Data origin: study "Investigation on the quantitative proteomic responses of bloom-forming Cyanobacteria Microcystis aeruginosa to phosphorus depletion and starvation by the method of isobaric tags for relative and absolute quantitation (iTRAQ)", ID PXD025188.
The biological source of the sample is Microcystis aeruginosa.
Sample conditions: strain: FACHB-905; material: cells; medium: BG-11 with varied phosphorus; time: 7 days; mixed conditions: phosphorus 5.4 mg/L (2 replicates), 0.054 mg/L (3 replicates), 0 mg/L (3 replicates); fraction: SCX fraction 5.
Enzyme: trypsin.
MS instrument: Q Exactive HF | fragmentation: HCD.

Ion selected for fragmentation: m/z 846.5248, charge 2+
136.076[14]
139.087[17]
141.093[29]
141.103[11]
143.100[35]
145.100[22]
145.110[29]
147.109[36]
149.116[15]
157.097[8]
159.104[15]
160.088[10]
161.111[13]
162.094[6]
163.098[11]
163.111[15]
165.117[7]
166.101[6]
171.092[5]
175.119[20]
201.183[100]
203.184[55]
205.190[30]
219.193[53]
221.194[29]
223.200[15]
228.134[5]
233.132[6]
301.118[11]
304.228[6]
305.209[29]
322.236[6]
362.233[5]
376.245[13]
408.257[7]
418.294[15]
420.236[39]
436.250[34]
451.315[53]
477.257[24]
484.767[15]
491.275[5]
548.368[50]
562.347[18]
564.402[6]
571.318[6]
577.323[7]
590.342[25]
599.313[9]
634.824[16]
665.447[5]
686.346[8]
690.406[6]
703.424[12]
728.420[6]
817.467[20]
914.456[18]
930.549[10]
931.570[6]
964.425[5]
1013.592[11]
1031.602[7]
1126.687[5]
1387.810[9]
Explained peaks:
y1 451.315
y2 548.368
b1 420.236
b2 477.257
b3 590.342
b4 703.424
b5 817.467
b6 930.549
b7 1031.602
b7-H2O 1013.592
a3 562.347
cleaved tag 305.209
Putative IDs:
1. (+304.21)-DGILNLTLPK(+304.21) (99%)
Monoisotopic mass: 1691.0443 Da
Backbone bonds with an ion: 9 of 9
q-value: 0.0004
Protein match: 16.6 kDa small heat shock protein (hspA, B0JUE5)
Precursor neutral mass: 1691.035 Da
Residues the ladder does not order: none